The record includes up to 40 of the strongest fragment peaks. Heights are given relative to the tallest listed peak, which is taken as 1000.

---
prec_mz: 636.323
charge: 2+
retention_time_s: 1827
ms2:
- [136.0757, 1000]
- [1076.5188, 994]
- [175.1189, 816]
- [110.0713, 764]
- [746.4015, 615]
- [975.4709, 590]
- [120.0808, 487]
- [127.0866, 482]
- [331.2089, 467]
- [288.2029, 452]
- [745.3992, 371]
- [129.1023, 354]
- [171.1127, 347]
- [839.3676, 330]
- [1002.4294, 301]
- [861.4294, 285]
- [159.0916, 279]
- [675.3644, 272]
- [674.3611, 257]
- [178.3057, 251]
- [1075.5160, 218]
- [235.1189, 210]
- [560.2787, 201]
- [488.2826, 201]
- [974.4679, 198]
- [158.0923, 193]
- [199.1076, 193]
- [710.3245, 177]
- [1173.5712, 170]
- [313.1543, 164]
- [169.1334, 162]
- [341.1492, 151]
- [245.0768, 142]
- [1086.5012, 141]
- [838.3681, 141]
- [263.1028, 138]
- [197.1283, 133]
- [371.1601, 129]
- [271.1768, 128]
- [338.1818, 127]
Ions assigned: {"y1-NH3+": 158.0923, "imm(W)": 159.0916, "a2+": 169.1334, "y1+": 175.1189, "b2+": 197.1283, "y2-NH3+": 271.1768, "y2+": 288.2029, "y4+": 488.2826, "y5+": 674.3611, "y6+": 745.3992, "b8-NH3+": 838.3681, "y8+": 974.4679, "y9+": 1075.5160}
Rank 1: VPTNDAWAEIR
Est. probability: 0.99
Modified residues: none
Elemental formula: C56H86N16O18
Matched intensity: 27%
Organism: Scylla paramamosain
Observed mass: 1270.631 Da

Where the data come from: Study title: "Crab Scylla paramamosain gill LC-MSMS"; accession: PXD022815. Organism: Scylla paramamosain. Peptides were generated by digestion with trypsin. For these measurements the instrument was Orbitrap Fusion Lumos and fragmentation was done by HCD.